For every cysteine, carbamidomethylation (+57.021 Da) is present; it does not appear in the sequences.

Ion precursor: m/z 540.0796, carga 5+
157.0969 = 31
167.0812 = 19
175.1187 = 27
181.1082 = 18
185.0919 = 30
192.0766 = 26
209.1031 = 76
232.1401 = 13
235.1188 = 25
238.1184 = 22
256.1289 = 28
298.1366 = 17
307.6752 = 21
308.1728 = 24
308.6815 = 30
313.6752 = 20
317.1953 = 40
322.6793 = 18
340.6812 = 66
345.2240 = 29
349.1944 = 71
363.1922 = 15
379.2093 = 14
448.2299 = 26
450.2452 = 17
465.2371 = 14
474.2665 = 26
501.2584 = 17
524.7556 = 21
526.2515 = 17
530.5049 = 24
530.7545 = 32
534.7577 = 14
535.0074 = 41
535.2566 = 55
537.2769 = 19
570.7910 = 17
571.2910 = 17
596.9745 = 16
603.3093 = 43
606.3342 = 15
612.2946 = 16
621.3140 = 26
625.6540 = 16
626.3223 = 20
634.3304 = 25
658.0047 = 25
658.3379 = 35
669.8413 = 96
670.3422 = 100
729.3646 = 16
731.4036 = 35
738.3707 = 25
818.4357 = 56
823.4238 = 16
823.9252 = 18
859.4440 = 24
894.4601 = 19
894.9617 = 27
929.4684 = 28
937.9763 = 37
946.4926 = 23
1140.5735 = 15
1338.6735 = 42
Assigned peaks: 175.1187 y1; 232.1401 y2; 345.2240 y3; 474.2665 y4; 603.3093 y5; 731.4036 y6; 818.4357 y7; 946.4926 y8; 1140.5735 y10; 570.7910 y10++; 621.3140 y11++; 1338.6735 y12; 669.8413 y12++; 738.3707 y13++; 823.4238 y15++; 894.4601 y17++; 937.9763 y18++; 625.6540 y18+++; 658.0047 y19+++; 209.1031 b2; 612.2946 b5; 363.1922 b6++; 929.4684 y8-NH3; 465.2371 y8-NH3++; 729.3646 y13-H2O++; 298.1366 b5-NH3++; 181.1082 a2; 157.0969 int. PS-CO; 167.0812 int. PS-H2O; 185.0919 int. PS; 235.1188 int. HP; 238.1184 int. PSA-H2O; 256.1289 int. PSA; 308.1728 int. GLH; 379.2093 int. AGLH; 571.2910 y10++ iso1; 658.3379 y19+++ iso1; 670.3422 y12++ iso1; 823.9252 y15++ iso1; 894.9617 y17++ iso1
Best candidate: AHKM(+15.99)QLPSAAGLHPTGHQSKEELGR, probability 99%
Modifications: oxidation on M4
Elemental formula: C114H186N38O36S
Calculated monoisotopic mass: 2695.3613 Da
Precursor error: +0.1 ppm
Explained intensity: 64%
Bonds covered: 18 of 24
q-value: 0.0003
Taxon: Homo sapiens

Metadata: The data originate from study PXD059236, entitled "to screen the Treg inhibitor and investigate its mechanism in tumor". The sample analysed here came from Homo sapiens. Sample conditions: strain: HEK293T expressing RUNX1-Clu-Myc; genotype: overexpression of RUNX1-Clu-Myc; treatment: MG132 then Lanatoside C; dose: MG132 5 µM; time: MG132 1 h, then Lanatoside C 6 h. For digestion, trypsin was used. Fragmentation by HCD; spectra measured on Orbitrap Fusion Lumos.